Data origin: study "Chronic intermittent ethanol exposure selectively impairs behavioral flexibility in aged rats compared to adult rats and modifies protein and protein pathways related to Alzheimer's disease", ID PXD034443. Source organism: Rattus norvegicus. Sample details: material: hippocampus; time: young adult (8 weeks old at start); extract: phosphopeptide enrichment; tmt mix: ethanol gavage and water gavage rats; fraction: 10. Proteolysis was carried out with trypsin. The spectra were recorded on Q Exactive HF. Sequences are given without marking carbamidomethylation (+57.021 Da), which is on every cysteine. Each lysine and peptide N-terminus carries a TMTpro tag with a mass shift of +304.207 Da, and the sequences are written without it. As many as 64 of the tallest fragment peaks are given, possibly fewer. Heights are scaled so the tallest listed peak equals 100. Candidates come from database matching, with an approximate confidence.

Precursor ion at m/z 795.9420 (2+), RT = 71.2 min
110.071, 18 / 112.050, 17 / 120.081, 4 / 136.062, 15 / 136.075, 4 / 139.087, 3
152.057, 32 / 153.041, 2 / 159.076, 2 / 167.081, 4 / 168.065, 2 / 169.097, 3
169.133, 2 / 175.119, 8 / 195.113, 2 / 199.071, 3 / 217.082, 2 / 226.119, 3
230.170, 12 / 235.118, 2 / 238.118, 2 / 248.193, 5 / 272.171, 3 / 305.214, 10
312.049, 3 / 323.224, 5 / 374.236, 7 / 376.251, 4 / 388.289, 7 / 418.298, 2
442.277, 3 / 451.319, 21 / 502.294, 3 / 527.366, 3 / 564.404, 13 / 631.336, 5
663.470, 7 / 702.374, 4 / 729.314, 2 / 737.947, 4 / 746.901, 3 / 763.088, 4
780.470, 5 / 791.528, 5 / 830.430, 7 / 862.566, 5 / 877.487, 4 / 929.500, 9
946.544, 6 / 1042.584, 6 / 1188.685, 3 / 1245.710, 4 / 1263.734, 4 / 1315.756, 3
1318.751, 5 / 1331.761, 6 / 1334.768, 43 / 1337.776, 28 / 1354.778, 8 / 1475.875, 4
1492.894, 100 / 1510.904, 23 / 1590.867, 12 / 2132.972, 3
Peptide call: S[Phospho]QEAQVLK
Est. probability: 99%
Mods: phosphorylation on S1; Error: +1.2 ppm; Explained intensity: 20%; From protein: Stathmin-2 (Stmn2, P21818); Position in protein: 97-104; Protein's organism: Rattus norvegicus; Observed mass: 1589.869 Da; Order not shown by the fragments: S1-E3
Interpreted peaks: 305.214 [cleaved tag], 451.319 [y1], 502.294 [b2-H3PO4], 564.404 [y2], 631.336 [b3-H3PO4], 663.470 [y3], 702.374 [b4-H3PO4], 729.314 [b3], 791.528 [y4], 830.430 [b5-H3PO4], 862.566 [y5], 929.500 [b6-H3PO4], 1042.584 [b7-H3PO4], 1590.867 [precursor]